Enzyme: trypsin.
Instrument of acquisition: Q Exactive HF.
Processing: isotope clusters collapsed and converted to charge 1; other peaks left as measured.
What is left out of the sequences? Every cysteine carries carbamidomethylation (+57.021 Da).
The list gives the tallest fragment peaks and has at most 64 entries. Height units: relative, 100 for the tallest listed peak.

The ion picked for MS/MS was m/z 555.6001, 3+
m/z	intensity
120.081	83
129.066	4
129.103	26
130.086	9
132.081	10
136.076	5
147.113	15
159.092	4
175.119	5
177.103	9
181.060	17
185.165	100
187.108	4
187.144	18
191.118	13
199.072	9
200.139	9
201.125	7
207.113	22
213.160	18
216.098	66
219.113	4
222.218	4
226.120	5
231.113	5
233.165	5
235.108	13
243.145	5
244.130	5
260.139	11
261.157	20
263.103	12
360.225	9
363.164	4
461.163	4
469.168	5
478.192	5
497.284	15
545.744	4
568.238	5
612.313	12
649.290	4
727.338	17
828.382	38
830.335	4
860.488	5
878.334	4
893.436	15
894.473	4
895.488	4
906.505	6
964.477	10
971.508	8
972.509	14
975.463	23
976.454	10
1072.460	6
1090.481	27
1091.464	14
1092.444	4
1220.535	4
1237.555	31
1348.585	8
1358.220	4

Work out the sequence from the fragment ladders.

Given a precursor m/z of 555.6001 and a charge of 3+, the neutral mass equals 1663.778 Da.

Reading the y ions from the C-terminus, with water plus a proton (19.018) as the start:
y1 147.113: +128.095 = K
y2 261.157: +114.044 = N
y3 360.225: +99.068 = V
y4 497.284: +137.059 = H
y5 612.313: +115.029 = D
y6 727.338: +115.025 = D
y7 828.382: +101.044 = T
y8 975.463: +147.081 = F
y9 1090.481: +115.018 = D
y10 1237.555: +147.074 = F
Subtracting the last y ion from MH+: 427.23 = an unassigned stretch

Partial sequence: <gap 427.23>FDFTDDHVNK.

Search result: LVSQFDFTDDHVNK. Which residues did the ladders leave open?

The gap of 427.23 is LVSQ, calculated 427.243.
Total: 1663.784 Da calculated, 1663.778 Da from the precursor.

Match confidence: 99%
Explained peaks: a2 at 185.165; imm. F at 120.081; internal SQ at 216.098; y7 at 828.382; y10 at 1237.555; y9 at 1090.481; y1-H2O at 129.103; y8 at 975.463; y2 at 261.157; b2 at 213.160; y6 at 727.338; y1 at 147.113; y4 at 497.284; internal FD-CO at 235.108; y5 at 612.313; internal FD at 263.103; y1-NH3 at 130.086; y3 at 360.225; y11-NH3 at 1348.585; y2-H2O at 243.145; y2-NH3 at 244.130; internal TDDH at 469.168; internal SQFD at 478.192; internal VS at 187.108; internal SQF at 363.164; y10-NH3 at 1220.535; y9^2+ at 545.744